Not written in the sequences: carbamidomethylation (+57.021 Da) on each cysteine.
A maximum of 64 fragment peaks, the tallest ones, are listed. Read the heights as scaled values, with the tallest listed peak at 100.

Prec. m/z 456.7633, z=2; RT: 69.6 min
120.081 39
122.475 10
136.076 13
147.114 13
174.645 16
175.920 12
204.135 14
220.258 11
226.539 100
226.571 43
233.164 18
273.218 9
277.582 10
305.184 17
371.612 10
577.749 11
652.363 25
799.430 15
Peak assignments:
147.114: y1
204.135: y2
305.184: y3
652.363: y6
799.430: y7
233.164: a2
120.081: F immonium
Potential peptides:
  IFSFLTGK, probability 0.99
Molecular formula: C45H69N9O11; Precursor error: +0.4 ppm; Explained intensity: 36%; From protein: peptidylprolyl isomerase (FOMPIDRAFT_1045363, S8EJK1); Protein positions: 311-318; Order not shown by the fragments: S3-L5

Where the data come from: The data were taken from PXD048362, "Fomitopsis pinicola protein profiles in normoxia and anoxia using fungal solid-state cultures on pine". Sample source (organism): Fomitopsis pinicola. Proteins were subjected to digestion with trypsin. Data acquired on Orbitrap Exploris 480.